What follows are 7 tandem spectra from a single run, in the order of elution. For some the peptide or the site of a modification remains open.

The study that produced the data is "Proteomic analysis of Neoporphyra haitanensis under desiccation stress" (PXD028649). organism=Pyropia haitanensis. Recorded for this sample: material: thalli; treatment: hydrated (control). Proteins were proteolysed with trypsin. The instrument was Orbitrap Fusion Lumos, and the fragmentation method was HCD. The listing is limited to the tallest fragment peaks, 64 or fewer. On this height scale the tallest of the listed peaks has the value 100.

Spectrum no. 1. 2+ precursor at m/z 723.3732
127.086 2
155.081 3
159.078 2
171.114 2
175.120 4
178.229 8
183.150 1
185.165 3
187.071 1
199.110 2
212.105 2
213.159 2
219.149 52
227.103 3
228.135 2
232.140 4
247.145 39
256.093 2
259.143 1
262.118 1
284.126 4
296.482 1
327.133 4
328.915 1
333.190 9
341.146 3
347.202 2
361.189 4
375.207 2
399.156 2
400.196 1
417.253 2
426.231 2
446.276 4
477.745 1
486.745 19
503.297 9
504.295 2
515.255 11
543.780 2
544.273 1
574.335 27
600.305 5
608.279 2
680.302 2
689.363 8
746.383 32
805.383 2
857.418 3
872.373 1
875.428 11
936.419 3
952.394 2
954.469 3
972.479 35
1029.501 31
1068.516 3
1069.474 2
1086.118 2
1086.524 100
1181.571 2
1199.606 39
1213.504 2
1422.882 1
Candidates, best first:
- FVIGGPEGDAGLTGR [0.99]
Assignments: 1086.524: y12 | 219.149: a2 | 247.145: b2 | 1199.606: y13 | 972.479: y10 | 746.383: y8 | 1029.501: y11 | 574.335: y6 | 486.745: y10^2 | 875.428: y9 | 515.255: y11^2 | 503.297: y5 | 333.190: y3 | 689.363: y7 | 600.305: y13^2 | 175.120: y1 | 284.126: GPE internal | 446.276: y4 | 232.140: y2 | 341.146: GGPE internal | 227.103: PE internal | 185.165: VI-CO internal | 1068.516: y12-H2O | 155.081: GP internal | 857.418: y9-H2O | 954.469: y10-H2O | 399.156: PEGD internal | 417.253: b4 | 228.135: IGG internal | 199.110: PE-CO internal | 213.159: VI internal | 127.086: GP-CO internal | 212.105: GGP internal | 171.114: IG internal | 159.078: TG internal | 477.745: y10-H2O^2 | 187.071: EG internal

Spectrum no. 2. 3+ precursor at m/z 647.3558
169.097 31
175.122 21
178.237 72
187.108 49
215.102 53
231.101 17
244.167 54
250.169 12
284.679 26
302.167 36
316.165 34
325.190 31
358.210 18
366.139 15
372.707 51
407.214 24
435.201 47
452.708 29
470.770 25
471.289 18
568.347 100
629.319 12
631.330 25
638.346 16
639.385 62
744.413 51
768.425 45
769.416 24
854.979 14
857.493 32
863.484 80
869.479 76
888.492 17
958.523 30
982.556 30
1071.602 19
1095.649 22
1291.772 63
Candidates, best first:
- VDPAEHPVLLTEAPLNPK [0.99]
Assignments: 568.347: y5 | 863.484: y16^2 | 869.479: y8 | 1291.772: y12 | 639.385: y6 | 244.167: y2 | 215.102: b2 | 187.108: a2 | 435.201: PAEH internal | 768.425: y7 | 169.097: PA internal | 325.190: PLN internal | 982.556: y9 | 284.679: y5^2 | 1095.649: y10 | 1071.602: b10 | 471.289: y4 | 358.210: y3 | 854.979: y16-NH3^2

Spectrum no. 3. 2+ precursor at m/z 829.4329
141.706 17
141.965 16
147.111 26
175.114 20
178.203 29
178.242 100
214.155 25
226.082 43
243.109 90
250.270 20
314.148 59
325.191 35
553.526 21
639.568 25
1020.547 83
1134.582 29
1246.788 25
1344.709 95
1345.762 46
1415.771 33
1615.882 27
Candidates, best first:
- NQAPLNPTNTVFDVK [0.90]
Assignments: 1344.709: y12 | 243.109: b2 | 1020.547: y9 | 314.148: b3 | 226.082: b2-NH3 | 1415.771: y13 | 1134.582: y10 | 147.111: y1

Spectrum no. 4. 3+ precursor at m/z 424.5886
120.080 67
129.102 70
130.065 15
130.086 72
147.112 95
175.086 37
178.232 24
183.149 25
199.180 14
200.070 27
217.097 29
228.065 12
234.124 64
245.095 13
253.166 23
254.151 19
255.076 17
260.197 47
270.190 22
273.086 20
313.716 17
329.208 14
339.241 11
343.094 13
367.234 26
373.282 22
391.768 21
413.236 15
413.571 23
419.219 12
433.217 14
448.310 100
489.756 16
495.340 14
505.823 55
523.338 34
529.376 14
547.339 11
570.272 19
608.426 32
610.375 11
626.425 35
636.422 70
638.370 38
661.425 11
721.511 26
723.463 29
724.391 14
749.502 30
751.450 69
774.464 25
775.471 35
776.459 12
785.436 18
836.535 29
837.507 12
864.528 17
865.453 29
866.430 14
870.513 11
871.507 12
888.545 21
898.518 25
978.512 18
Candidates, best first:
- NFDLRPGVLIK [0.99]
Assignments: 448.310: y8^2 | 147.112: y1 | 130.086: y1-NH3 | 129.102: y1-H2O | 120.080: imm(F) | 234.124: a2 | 505.823: y9^2 | 260.197: y2 | 626.425: y6 | 367.234: PGVL internal | 373.282: y3 | 391.768: y7^2 | 254.151: PGV internal | 313.716: y6^2 | 529.376: y5 | 245.095: b2-NH3

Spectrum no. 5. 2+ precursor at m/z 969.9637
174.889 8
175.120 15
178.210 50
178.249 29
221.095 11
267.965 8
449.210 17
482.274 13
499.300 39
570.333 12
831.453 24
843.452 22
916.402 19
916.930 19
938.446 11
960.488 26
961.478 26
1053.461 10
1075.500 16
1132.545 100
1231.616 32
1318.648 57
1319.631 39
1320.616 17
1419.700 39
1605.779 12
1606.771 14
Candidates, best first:
- YGLDATSVGDEGGFAPNIR [0.99]
Assignments: 1132.545: y11 | 1318.648: y13 | 499.300: y4 | 1419.700: y14 | 1231.616: y12 | 960.488: y9 | 831.453: y8 | 449.210: b4 | 1075.500: y10 | 175.120: y1 | 1606.771: y16 13C | 482.274: y4-NH3 | 1605.779: y16 | 570.333: y5 | 221.095: b2

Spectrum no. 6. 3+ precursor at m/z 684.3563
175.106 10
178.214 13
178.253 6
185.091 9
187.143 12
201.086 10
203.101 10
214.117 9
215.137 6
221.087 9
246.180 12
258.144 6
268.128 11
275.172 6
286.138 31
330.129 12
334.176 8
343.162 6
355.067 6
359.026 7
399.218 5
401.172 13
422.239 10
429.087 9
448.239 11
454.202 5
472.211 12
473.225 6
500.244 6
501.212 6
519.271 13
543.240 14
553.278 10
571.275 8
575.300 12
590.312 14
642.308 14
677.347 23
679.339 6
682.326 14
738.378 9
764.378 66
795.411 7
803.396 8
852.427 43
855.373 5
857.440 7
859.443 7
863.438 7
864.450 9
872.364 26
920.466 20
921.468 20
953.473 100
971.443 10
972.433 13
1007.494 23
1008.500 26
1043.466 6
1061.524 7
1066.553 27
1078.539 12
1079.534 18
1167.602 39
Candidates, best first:
- YGILEGLM(+15.99)TTVHATTATQK [0.60]
Assignments: 738.378: y14^2 | 334.176: b3 | 857.440: y8 | 859.443: y16^2 | 275.172: y2 | 258.144: y2-NH3

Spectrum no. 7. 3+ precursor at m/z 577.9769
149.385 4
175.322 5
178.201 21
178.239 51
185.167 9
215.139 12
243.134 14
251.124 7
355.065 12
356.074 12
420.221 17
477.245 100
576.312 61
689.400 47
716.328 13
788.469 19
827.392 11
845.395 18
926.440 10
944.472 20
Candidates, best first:
- LEASSIDEVVLVGGSTR [0.90]
Assignments: 477.245: y5 | 576.312: y6 | 689.400: y7 | 944.472: b9 | 788.469: y8 | 845.395: b8 | 420.221: y4 | 243.134: b2 | 215.139: a2 | 827.392: b8-H2O | 926.440: b9-H2O